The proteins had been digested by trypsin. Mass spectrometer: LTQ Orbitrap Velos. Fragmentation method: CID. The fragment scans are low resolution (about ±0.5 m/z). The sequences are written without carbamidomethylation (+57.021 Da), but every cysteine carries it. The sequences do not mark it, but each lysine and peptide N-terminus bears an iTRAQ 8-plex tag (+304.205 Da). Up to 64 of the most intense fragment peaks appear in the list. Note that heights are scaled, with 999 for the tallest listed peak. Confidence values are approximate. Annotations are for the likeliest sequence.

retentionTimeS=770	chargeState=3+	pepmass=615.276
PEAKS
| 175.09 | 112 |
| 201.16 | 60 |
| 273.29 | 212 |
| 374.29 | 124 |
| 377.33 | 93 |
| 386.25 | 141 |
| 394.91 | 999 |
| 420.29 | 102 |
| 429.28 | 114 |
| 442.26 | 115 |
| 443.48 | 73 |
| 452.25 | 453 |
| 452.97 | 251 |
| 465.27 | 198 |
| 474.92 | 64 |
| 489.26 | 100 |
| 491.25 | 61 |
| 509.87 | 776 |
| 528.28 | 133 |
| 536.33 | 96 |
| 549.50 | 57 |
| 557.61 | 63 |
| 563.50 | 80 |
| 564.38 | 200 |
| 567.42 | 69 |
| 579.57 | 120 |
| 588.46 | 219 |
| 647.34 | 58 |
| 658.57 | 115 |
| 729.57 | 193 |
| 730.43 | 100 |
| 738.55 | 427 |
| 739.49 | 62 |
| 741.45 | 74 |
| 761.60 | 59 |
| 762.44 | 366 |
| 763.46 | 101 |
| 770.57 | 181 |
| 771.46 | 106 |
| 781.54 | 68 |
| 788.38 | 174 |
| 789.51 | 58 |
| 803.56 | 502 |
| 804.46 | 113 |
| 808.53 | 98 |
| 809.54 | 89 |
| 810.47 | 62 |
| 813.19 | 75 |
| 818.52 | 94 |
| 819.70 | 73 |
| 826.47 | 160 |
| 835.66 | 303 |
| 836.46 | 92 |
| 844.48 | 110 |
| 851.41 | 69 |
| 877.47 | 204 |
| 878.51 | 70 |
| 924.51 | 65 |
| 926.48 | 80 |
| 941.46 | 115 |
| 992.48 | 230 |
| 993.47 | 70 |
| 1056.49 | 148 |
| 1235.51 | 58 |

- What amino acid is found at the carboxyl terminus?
  Arginine, symbol R.

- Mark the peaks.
  175.09	y(1) +R
788.38	y(6)
394.91	y(6)²⁺
452.25	y(7)²⁺ +D
509.87	y(8)²⁺ +D
567.42	y(9)²⁺ +D
465.27	b(1) +C
564.38	b(2) +V
826.47	b(4) +M[+15.9949]D
941.46	b(5) +D
1056.49	b(6) +D
835.66	b(11)²⁺
429.28	y(3)-NH3
536.33	a(2)
789.51	y(6) 13C

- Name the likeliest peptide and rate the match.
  {"CVM[+15.9949]DDDNEVRDR": "99%"}

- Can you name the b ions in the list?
  b1, b2, b4, b5, b6 and b11.